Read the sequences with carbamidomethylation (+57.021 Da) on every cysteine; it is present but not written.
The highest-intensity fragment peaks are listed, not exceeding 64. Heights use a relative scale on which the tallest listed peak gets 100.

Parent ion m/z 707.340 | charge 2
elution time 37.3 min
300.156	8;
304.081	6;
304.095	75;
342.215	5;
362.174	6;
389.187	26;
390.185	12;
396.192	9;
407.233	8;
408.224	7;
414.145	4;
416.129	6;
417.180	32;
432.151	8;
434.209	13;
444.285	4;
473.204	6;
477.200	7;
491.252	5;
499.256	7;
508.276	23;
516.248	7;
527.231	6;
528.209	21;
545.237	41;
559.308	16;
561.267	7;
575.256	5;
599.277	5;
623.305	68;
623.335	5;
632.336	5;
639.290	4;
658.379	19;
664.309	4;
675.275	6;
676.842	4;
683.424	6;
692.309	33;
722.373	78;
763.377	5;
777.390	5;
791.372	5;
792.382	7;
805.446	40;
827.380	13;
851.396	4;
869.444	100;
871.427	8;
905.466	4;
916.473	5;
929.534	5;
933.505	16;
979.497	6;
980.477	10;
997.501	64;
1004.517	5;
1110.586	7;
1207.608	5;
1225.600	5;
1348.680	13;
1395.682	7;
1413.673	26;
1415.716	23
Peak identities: 407.233: y3, 508.276: y4, 623.305: y5, 722.373: y6, 869.444: y7, 997.501: y8, 499.256: y8²⁺, 1110.586: y9, 1225.600: y10, 304.095: b3, 417.180: b4, 545.237: b5, 692.309: b6, 791.372: b7, 491.252: y4-NH3, 559.308: y5-CH4SO, 658.379: y6-CH4SO, 805.446: y7-CH4SO, 933.505: y8-CH4SO, 979.497: y8-H2O, 980.477: y8-NH3, 1207.608: y10-H2O, 527.231: b5-H2O, 528.209: b5-NH3, 675.275: b6-NH3, 389.187: a4, 664.309: a6, 763.377: a7, 1413.673: prec, 362.174: TM(+15.99)I internal, 477.200: DTM(+15.99)I internal
First choice: MGDLQFVDTM(+15.99)IK
ID confidence: 0.99
Other possibilities: none in contention
Elemental formula: C61H100N14O20S2 | Cleavages seen: 8 of 11 | Protein's organism: Caulobacter vibrioides | Order taken from the database: M1-G2, M10-K12

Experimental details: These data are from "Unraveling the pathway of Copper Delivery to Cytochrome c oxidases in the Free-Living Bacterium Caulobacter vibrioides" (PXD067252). The specimen is from Caulobacter vibrioides NA1000. Conditions of this sample: strain: NA1000; material: whole cells. Peptides were generated by digestion with trypsin. Measurements were performed with timsTOF Pro as the instrument.